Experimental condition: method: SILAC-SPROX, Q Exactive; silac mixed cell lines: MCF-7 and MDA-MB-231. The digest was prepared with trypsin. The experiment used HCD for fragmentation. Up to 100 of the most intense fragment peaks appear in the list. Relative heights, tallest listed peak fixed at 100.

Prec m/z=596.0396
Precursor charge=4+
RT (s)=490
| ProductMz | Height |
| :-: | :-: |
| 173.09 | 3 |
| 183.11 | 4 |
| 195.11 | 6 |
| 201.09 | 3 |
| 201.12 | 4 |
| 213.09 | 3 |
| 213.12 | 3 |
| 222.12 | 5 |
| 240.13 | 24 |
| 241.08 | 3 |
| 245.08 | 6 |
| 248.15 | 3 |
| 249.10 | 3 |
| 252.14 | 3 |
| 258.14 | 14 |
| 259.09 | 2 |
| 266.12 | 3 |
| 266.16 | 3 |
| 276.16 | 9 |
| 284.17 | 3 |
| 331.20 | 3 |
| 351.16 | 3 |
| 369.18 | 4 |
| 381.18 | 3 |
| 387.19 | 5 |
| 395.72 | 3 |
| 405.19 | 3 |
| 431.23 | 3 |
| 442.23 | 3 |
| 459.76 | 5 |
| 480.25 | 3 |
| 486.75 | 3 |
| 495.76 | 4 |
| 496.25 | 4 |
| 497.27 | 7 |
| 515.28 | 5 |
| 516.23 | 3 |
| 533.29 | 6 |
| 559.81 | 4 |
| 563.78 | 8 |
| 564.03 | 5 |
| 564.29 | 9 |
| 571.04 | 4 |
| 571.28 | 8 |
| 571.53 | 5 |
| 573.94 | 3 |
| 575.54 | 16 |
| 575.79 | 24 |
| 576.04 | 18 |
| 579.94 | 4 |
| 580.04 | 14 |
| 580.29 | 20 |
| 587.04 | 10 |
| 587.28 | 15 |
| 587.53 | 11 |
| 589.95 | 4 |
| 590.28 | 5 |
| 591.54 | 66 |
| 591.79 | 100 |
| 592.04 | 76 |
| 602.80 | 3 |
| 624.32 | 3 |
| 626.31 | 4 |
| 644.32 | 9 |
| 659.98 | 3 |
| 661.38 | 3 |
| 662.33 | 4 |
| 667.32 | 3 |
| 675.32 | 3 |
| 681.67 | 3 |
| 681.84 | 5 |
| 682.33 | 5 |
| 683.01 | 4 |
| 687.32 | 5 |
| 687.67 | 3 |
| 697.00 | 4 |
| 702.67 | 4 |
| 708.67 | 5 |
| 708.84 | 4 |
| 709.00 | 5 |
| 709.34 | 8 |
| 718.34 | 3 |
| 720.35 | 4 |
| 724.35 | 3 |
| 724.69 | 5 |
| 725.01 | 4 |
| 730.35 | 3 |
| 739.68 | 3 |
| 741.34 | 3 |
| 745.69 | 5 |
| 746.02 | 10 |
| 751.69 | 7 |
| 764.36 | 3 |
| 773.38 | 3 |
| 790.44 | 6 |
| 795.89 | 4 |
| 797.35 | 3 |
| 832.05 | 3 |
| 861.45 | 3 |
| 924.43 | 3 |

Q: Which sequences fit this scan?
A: KEEEKM(ox)EVDEAEKKEEKEK
Conf.: 0.99

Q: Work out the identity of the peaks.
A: 173.09: int(EA-CO) | 201.09: int(EA) | 240.13: b2-H2O | 241.08: int(EE-H2O) | 245.08: int(DE) | 258.14: b2 | 259.09: int(EE) | 276.16: y2 | 369.18: b3-H2O | 387.19: b3 | 395.72: y6²⁺ | 459.76: y7²⁺ | 515.28: y4-H2O | 516.23: b4 | 533.29: y4 | 559.81: y9²⁺ | 573.94: b14³⁺ | 579.94: y14³⁺ | 580.04: precursor-CH4SO⁴⁺ | 580.29: precursor-CH4SO⁴⁺ isotope | 591.54: precursor-H2O⁴⁺ | 591.79: precursor-NH3⁴⁺ | 592.04: precursor-NH3⁴⁺ isotope | 624.32: y10²⁺ | 626.31: b5-H2O | 644.32: b5 | 659.98: b16³⁺ | 662.33: y5 | 681.84: y11²⁺ | 682.33: y11²⁺ isotope | 702.67: b17³⁺ | 708.67: y17³⁺ | 745.69: b18³⁺ | 746.02: b18³⁺ isotope | 751.69: y18³⁺ | 790.44: y6 | 795.89: y13²⁺